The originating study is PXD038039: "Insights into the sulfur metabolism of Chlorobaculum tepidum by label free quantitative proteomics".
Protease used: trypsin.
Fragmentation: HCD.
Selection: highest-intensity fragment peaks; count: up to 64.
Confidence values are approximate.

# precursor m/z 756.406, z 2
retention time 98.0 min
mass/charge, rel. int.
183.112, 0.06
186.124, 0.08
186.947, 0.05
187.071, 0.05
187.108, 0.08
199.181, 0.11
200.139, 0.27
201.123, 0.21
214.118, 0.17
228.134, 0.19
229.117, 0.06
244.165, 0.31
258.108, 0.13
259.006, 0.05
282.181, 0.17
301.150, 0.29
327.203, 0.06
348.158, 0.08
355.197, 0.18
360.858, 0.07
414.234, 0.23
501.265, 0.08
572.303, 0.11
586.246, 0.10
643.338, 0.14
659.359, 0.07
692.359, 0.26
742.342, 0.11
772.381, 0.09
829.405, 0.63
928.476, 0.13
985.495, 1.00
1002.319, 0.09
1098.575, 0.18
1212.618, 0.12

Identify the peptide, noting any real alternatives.
ISVNIGVGEAAQEPK, very high

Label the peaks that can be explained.
y10 at 985.50 | y8 at 829.41 | y2 at 244.17 | internal SVN at 301.15 | internal NI-CO at 200.14 | b4 at 414.23 | b2 at 201.12 | internal NI at 228.13 | y11 at 1098.58 | y3-H2O at 355.20 | b3-H2O at 282.18 | internal VN at 214.12 | y6 at 643.34 | y9 at 928.48 | internal QE at 258.11 | y12 at 1212.62 | y5 at 572.30 | y7 at 772.38 | internal VN-CO at 186.12 | y4 at 501.27 | internal SV at 187.11 | b2-H2O at 183.11 | internal VNI at 327.20 | internal GE at 187.07